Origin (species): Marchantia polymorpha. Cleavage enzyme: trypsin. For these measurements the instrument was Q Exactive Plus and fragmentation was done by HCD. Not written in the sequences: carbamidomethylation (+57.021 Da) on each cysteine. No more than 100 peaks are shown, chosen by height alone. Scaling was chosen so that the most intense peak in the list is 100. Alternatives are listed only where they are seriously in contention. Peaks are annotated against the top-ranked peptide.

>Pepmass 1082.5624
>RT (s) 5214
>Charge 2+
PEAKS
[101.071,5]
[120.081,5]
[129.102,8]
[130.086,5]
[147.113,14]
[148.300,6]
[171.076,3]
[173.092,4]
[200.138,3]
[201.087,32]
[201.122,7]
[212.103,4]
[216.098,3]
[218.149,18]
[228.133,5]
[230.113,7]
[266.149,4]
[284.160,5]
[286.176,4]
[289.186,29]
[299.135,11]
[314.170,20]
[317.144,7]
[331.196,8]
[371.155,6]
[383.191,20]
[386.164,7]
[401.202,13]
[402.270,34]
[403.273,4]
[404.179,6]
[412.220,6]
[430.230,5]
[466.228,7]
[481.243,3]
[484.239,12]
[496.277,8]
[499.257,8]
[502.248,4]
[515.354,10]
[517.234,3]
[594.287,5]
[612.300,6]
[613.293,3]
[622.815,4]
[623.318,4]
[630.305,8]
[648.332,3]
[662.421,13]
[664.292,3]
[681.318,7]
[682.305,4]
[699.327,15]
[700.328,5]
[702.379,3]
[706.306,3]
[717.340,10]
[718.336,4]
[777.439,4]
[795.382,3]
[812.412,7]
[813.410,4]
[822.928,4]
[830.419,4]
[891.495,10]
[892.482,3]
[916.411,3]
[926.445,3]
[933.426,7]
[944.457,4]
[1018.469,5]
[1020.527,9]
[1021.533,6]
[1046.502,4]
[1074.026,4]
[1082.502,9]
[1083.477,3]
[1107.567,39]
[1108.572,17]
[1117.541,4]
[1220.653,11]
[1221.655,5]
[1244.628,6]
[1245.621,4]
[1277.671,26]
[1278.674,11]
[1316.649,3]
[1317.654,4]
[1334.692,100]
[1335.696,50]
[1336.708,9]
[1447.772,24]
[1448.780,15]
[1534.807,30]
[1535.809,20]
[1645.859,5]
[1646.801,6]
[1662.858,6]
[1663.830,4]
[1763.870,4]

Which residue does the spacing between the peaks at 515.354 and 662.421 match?
gap=147.067; residue=phenylalanine (F); residue mass=147.068

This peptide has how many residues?
21 amino acid residues.

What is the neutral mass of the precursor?
2163.110 Da. Working: subtract the proton mass 1.00728 from the m/z, then multiply by 2.

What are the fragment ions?
147.113 y1, 218.149 y2, 289.186 y3, 402.270 y4, 515.354 y5, 662.421 y6, 891.495 y8, 1020.527 y9, 1107.567 y10, 1220.653 y11, 1277.671 y12, 1334.692 y13, 1447.772 y14, 1534.807 y15, 1662.858 y16, 201.087 b2, 314.170 b3, 401.202 b4, 502.248 b5, 630.305 b6, 717.340 b7, 830.419 b8, 129.102 y1-H2O, 130.086 y1-NH3, 200.138 y2-H2O, 201.122 y2-NH3, 1317.654 y13-NH3, 822.928 y16-H2O 2+, 383.191 b4-H2O, 484.239 b5-H2O, 612.300 b6-H2O, 699.327 b7-H2O, 812.412 b8-H2O, 173.092 a2, 286.176 a3, 212.103 TQ-H2O internal, 216.098 QS internal, 228.133 IGG internal, 230.113 TQ internal, 299.135 STQ-H2O internal, 317.144 STQ internal, 404.179 STQS internal, 430.230 ISTQ internal, 101.071 imm(Q), 120.081 imm(F), 403.273 y4 isotope, 700.328 b7-H2O isotope, 813.410 b8-H2O isotope, 1021.533 y9 isotope, 1108.572 y10 isotope, 1221.655 y11 isotope, 1278.674 y12 isotope, 1335.696 y13 isotope, 1336.708 y13 2nd isotope, 1448.780 y14 isotope, 1535.809 y15 isotope

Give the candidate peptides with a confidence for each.
AEISTQSIGGLSENDFILAAK (99%)

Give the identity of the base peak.
The ion y13 gives the peak at m/z 1334.692; it corresponds to the last 13 residues (GGLSENDFILAAK), charge 1+.

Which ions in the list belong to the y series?
y1, y2, y3, y4, y5, y6, y8, y9, y10, y11, y12, y13, y14, y15 and y16.

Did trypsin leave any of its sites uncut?
Zero.